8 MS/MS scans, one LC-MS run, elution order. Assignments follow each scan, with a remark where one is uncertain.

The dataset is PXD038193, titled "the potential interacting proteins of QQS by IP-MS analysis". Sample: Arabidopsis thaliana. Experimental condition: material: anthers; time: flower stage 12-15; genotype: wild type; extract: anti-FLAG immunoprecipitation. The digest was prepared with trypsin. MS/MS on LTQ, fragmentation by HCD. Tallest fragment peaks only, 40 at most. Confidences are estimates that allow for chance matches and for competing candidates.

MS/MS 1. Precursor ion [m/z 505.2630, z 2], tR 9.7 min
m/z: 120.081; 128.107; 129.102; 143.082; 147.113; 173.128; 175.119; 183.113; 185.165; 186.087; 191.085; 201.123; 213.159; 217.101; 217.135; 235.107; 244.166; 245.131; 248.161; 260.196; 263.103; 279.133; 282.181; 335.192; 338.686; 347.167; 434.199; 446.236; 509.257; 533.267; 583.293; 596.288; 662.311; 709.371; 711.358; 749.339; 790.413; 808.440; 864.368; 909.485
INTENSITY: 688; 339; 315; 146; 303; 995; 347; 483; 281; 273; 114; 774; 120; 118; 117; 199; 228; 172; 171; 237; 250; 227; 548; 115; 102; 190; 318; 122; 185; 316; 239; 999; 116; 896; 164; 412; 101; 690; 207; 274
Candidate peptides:
1. ANLQHVGDR (90%)
Modified residues: none
Mass error: +1.3 ppm
Backbone bonds with an ion: 6 of 8
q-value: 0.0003
Observed mass: 1008.511 Da
Peak annotations: 175.119 y1, 347.167 y3, 446.236 y4, 583.293 y5, 711.358 y6, 186.087 b2

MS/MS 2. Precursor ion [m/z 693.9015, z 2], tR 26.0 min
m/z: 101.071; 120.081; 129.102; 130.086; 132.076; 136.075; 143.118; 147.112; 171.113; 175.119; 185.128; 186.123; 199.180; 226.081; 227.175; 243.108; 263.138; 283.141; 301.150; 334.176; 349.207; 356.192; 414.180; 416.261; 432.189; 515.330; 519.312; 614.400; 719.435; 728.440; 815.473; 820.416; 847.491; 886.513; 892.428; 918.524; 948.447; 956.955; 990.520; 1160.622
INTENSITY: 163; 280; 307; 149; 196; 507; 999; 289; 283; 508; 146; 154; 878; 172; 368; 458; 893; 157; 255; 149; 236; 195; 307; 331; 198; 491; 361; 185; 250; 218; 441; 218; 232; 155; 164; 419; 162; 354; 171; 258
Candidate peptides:
1. LINQAQSIGLTTK (99%)
Modified residues: none
Mass error: +0.4 ppm
Backbone bonds with an ion: 7 of 12
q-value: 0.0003
Observed mass: 1385.788 Da
Peak annotations: 147.112 y1, 349.207 y3, 519.312 y5, 719.435 y7, 847.491 y8, 918.524 y9, 1160.622 y11, 227.175 b2, 129.102 y1-H2O, 130.086 y1-NH3, 199.180 a2, 356.192 internal-INQ, 101.071 Q immonium

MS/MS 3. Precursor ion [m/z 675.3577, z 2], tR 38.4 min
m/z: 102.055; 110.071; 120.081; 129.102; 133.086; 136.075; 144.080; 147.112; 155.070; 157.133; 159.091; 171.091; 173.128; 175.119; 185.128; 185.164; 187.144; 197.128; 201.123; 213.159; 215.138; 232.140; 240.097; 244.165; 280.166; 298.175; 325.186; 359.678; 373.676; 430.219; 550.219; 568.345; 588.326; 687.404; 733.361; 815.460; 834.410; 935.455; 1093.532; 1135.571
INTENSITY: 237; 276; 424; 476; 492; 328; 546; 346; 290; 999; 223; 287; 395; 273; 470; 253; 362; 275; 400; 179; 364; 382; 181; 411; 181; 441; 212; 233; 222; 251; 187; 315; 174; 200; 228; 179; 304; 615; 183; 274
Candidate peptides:
1. ITTVTTSWLDGR (99%)
Modified residues: none
Mass error: +1.6 ppm
Backbone bonds with an ion: 6 of 11
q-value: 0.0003
Observed mass: 1348.701 Da
Peak annotations: 175.119 y1, 232.140 y2, 733.361 y6, 834.410 y7, 935.455 y8, 1135.571 y10, 215.138 b2, 197.128 b2-H2O, 298.175 b3-H2O, 187.144 a2, 159.091 W immonium

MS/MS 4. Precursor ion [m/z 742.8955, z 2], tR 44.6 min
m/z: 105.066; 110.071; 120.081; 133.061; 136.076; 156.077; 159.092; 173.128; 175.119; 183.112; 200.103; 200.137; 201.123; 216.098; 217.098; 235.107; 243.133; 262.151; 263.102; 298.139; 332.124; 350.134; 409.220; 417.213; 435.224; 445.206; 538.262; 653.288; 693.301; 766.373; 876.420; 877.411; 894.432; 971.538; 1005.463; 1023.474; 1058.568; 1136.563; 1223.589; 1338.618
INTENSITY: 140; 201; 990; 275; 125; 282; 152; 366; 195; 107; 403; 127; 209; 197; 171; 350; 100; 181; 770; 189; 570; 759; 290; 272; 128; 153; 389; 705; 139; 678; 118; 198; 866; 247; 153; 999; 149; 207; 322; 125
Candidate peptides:
1. AQVQSPLEVMNIR (65%)
Observed mass: 1483.776 Da
Peak annotations: 175.119 y1, 971.538 y8, 1058.568 y9, 200.103 b2, 409.220 b4-H2O

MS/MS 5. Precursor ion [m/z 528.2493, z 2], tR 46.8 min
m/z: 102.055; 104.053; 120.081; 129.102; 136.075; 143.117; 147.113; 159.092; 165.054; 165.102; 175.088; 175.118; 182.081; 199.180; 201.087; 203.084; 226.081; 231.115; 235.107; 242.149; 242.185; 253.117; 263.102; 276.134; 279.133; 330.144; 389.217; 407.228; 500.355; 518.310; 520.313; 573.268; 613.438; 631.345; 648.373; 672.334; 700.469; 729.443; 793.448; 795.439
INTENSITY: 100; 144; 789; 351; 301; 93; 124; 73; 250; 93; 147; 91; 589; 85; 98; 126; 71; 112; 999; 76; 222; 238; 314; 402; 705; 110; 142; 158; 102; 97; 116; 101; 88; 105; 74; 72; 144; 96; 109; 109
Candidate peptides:
1. AGAEMLVMAY (85%)
Modified residues: none
Mass error: +1.2 ppm
Backbone bonds with an ion: 4 of 9
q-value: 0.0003
Observed mass: 1054.484 Da
Peak annotations: 182.081 y1, 253.117 y2, 573.268 b6, 672.334 b7, 235.107 y2-H2O, 102.055 E immonium, 104.053 M immonium, 136.075 Y immonium

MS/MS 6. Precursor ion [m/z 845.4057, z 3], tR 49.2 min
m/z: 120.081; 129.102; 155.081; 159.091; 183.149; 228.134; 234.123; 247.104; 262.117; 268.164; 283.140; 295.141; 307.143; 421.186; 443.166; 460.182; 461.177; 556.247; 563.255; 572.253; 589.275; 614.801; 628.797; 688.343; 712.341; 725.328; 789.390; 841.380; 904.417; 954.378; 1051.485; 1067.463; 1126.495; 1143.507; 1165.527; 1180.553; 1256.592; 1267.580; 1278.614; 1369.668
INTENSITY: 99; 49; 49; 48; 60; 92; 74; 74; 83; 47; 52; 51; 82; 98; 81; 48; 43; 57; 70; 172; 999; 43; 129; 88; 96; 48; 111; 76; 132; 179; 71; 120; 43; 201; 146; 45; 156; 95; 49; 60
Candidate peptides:
1. SW(+31.99)HLGVETSNIINFDTVPANC(+57.02)K (85%)
Modified residues: dioxidation on W2 and carbamidomethylation on C21
Mass error: +1.8 ppm
Backbone bonds with an ion: 14 of 21
Observed mass: 2533.195 Da
Peak annotations: 307.143 y2, 421.186 y3, 589.275 y5, 295.141 y5²⁺, 688.343 y6, 789.390 y7, 904.417 y8, 1051.485 y9, 1165.527 y10, 1278.614 y11, 443.166 b3, 556.247 b4, 712.341 b6, 841.380 b7, 1143.507 b10, 572.253 b10²⁺, 1256.592 b11, 628.797 b11²⁺, 1369.668 b12, 129.102 y1-H2O, 563.255 b10-H2O²⁺, 228.134 internal-NI, 234.123 internal-NF-CO, 262.117 internal-NF, 268.164 internal-VPA, 283.140 internal-PAN, 120.081 F immonium, 159.091 W immonium

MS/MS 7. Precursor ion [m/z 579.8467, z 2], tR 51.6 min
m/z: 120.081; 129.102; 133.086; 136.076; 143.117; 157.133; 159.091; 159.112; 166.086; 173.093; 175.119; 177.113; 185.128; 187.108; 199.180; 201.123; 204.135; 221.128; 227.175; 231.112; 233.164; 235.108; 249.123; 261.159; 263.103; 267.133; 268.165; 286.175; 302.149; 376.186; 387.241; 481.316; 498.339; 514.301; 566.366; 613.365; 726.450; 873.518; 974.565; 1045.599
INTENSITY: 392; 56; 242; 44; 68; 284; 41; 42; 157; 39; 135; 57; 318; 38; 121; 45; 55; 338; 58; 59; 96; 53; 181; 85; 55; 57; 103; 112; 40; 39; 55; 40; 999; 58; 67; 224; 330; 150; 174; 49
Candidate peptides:
1. LATFLDPLLR (99%)
Modified residues: none
Mass error: -1.7 ppm
Backbone bonds with an ion: 7 of 9
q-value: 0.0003
Observed mass: 1157.679 Da
Peak annotations: 175.119 y1, 498.339 y4, 613.365 y5, 726.450 y6, 873.518 y7, 974.565 y8, 1045.599 y9, 185.128 b2, 286.175 b3, 481.316 y4-NH3, 514.301 y9-H2O²⁺, 268.165 b3-H2O, 157.133 a2, 173.093 internal-AT, 199.180 internal-LL-CO, 221.128 internal-TF-CO, 227.175 internal-LL, 231.112 internal-TF-H2O, 233.164 internal-FL-CO, 249.123 internal-TF, 261.159 internal-FL, 376.186 internal-FLD, 120.081 F immonium

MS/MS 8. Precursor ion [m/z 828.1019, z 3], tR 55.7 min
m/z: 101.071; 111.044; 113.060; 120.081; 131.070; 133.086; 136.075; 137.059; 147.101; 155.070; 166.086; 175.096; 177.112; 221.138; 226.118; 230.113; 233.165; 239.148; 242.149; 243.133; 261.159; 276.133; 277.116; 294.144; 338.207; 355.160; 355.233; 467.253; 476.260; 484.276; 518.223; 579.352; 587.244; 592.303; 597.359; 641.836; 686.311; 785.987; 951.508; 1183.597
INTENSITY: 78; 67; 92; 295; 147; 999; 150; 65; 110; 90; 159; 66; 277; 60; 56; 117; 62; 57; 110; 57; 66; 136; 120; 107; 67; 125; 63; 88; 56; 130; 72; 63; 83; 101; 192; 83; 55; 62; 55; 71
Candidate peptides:
1. QLLEIPQEYSVLFLQGGATTQF (90%)
Modified residues: none
Mass error: +1.9 ppm
Backbone bonds with an ion: 7 of 21
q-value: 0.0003
Observed mass: 2481.284 Da
Peak annotations: 166.086 y1, 294.144 y2, 242.149 b2, 355.233 b3, 484.276 b4, 597.359 b5, 951.508 b8, 276.133 y2-H2O, 277.116 y2-NH3, 338.207 b3-NH3, 467.253 b4-NH3, 579.352 b5-H2O, 1183.597 b10-H2O, 101.071 a1, 230.113 internal-GAT, 355.160 internal-PQE, 518.223 internal-PQEY, 120.081 F immonium, 136.075 Y immonium